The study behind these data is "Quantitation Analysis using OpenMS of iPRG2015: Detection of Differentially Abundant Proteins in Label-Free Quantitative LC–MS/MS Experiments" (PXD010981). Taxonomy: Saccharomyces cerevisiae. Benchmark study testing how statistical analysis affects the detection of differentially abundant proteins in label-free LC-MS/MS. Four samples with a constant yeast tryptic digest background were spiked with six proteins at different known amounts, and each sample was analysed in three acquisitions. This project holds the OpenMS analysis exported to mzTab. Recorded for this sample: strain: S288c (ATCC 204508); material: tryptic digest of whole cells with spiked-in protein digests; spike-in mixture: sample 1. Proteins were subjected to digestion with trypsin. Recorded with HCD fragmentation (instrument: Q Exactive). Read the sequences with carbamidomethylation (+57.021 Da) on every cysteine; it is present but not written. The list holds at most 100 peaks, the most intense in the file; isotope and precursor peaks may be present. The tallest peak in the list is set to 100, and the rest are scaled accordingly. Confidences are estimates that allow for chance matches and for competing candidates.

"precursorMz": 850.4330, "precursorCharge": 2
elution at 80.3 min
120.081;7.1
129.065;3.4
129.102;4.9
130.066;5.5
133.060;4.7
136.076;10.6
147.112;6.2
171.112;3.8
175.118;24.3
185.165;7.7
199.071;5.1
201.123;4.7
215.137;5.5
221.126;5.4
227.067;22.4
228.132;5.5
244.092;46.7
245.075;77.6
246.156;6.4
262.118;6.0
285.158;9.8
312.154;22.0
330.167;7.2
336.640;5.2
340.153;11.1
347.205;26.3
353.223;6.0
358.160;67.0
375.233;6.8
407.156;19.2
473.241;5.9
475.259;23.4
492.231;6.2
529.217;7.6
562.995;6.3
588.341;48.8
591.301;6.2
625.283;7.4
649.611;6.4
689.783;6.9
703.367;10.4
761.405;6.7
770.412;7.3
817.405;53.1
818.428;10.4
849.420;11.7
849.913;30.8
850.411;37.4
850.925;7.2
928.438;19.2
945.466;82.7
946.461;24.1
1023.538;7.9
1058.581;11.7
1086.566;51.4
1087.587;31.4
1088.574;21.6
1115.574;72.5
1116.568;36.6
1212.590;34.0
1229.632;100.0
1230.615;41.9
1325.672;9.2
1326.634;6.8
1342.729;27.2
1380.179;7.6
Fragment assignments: 175.118 y1 +R | 246.156 y2 +A | 347.205 y3 +T | 475.259 y4 +Q | 588.341 y5 +L | 703.367 y6 +D | 817.405 y7 +N | 945.466 y8 +Q | 473.241 y8++ | 1115.574 y10 +GL | 1229.632 y11 +N | 1342.729 y12 +I | 245.075 b2 +ED | 358.160 b3 +I | 928.438 y8-NH3 | 1212.590 y11-NH3 | 1325.672 y12-NH3 | 227.067 b2-H2O | 340.153 b3-H2O | 625.283 b6-NH3 | 330.167 a3 | 171.112 int. GL | 228.132 int. IN | 946.461 y8 iso1 | 1116.568 y10 iso1
Peptide candidates: {"EDIINGLQNDLQTAR": "almost certain, 99%"}
PTMs: none
Molecular formula: C70H118N22O27
Matched intensity: 61%
Bonds covered: 12 of 14
From protein: Binder of USO1 and GRH1 protein 1 (BUG1, Q12191)
Residues: 239-253
Protein's organism: Saccharomyces cerevisiae